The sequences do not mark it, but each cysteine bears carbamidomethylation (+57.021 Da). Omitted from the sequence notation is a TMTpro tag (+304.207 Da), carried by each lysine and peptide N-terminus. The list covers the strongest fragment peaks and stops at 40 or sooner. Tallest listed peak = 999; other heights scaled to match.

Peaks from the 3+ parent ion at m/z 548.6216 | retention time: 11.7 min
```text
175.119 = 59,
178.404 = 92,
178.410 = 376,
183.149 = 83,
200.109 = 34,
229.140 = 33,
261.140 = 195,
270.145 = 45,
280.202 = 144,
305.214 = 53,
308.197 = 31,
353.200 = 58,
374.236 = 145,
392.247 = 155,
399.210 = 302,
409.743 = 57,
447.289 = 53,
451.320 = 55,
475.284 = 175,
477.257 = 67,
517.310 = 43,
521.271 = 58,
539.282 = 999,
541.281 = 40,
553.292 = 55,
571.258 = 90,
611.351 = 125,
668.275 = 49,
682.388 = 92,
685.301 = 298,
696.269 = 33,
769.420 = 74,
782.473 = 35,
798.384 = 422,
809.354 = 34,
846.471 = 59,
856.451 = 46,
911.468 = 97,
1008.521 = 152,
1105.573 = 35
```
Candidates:
* SM[Oxidation]PPIINGDHSR (0.99)
Modifications: oxidation on M2; Elemental formula: C63[13C]7H115N19[15N]2O22S; Calculated monoisotopic mass: 1642.8422 Da; Residues the ladder does not order: G8-D9, H10-S11
Explained peaks: 175.12 [y1]; 399.21 [y3]; 200.11 [y3^2+]; 571.26 [y5]; 685.30 [y6]; 798.38 [y7]; 911.47 [y8]; 1008.52 [y9]; 1105.57 [y10]; 553.29 [y10^2+]; 392.25 [b1]; 539.28 [b2]; 846.47 [b5]; 668.28 [y6-NH3]; 475.28 [b2-CH4SO]; 521.27 [b2-H2O]; 782.47 [b5-CH4SO]; 308.20 [internal-PPI]; 305.21 [cleaved tag]

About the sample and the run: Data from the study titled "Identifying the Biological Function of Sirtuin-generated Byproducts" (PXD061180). Taxon: Homo sapiens. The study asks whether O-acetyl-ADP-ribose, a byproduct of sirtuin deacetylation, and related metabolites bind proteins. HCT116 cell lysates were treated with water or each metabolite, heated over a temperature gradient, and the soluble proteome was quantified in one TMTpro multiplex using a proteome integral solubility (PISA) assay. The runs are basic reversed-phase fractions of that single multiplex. Proteins were subjected to digestion with trypsin. The instrument in this experiment was Orbitrap Fusion Lumos; ions were fragmented by HCD.